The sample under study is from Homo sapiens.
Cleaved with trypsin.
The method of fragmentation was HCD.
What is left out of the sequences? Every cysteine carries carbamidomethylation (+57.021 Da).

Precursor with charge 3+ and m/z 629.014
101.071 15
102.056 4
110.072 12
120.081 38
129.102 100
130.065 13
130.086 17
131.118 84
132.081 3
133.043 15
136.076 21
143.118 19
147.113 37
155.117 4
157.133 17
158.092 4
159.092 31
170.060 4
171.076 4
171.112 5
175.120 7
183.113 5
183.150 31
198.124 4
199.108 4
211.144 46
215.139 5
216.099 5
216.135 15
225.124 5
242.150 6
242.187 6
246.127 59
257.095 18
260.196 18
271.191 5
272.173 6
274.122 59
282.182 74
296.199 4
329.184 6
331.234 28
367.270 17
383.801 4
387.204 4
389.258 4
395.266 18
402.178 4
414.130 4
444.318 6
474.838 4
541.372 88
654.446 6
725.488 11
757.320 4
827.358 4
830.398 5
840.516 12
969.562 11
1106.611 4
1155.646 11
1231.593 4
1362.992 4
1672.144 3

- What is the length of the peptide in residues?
  Residue count: 16.

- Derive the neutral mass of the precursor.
  1884.020 Da, obtained as 3 × (m/z − 1.00728).

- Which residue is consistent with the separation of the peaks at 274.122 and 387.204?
  The two peaks differ by 113.082; this matches leucine or isoleucine (L/I), residue mass 113.084.

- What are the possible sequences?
  LCIQSKWEDAIPLALK - secure

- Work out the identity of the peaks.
  101.071 → Q immonium
102.056 → E immonium
129.102 → y1-H2O
130.086 → y1-NH3
133.043 → C(cam) immonium
147.113 → y1
159.092 → W immonium
242.187 → y2-H2O
246.127 → a2
260.196 → y2
271.191 → y5^2
274.122 → b2
282.182 → int(AIP)
329.184 → int(IQS)
331.234 → y3
387.204 → b3
395.266 → int(AIPL)
402.178 → int(CIQ)
444.318 → y4
541.372 → y5
654.446 → y6
725.488 → y7
840.516 → y8
969.562 → y9
1155.646 → y10
1231.593 → b10